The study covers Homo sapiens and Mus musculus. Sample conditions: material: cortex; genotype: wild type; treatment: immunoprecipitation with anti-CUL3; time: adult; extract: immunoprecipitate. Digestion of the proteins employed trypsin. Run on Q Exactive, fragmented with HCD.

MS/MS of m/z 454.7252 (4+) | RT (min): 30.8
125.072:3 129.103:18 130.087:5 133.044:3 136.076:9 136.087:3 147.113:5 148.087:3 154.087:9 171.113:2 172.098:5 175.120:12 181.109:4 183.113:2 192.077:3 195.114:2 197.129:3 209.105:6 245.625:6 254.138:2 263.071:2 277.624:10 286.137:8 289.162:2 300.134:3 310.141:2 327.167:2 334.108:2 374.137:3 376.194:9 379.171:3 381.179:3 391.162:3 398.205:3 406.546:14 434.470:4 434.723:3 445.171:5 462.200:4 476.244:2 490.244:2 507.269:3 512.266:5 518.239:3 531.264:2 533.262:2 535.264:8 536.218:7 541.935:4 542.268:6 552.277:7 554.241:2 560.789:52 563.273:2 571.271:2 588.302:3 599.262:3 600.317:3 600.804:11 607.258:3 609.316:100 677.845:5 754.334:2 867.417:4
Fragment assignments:
175.12: y1 +R
289.16: y2 +N
376.19: y3 +S
536.22: y4 +C(+57.02)
607.26: y5 +A
754.33: y6 +F
867.42: y7 +L
512.27: y8++ +R
560.79: y9++ +P
609.32: y10++ +P
406.55: y10+++
677.85: y11++ +H
563.27: y14+++ +M(+15.99)DA
391.16: b3 +KM(+15.99)D
462.20: b4 +A
599.26: b5 +H
300.13: b5++
552.28: y9-NH3++
600.32: y10-H2O++
600.80: y10-NH3++
327.17: b3-CH4SO
374.14: b3-NH3
398.21: b4-CH4SO
445.17: b4-NH3
535.26: b5-CH4SO
571.27: a5
181.11: int. AH-CO
195.11: int. PP
209.11: int. AH
263.07: int. M(+15.99)D
334.11: int. M(+15.99)DA
133.04: Imm-C(cam)
Matches:
- KM(+15.99)DAHPPRLFAC(+57.02)SNR (99%)
PTMs: oxidation on M2 and carbamidomethylation on C12
Chemical formula: C76H122N26O22S2
Theoretical neutral mass: 1814.8668 Da
Precursor error: +2.7 ppm
Protein match: Gelsolin (Gsn, P13020)
Residues: 659-673
Taxon: Mus musculus
Measured neutral mass: 1814.872 Da
Residues the ladder does not order: M2-D3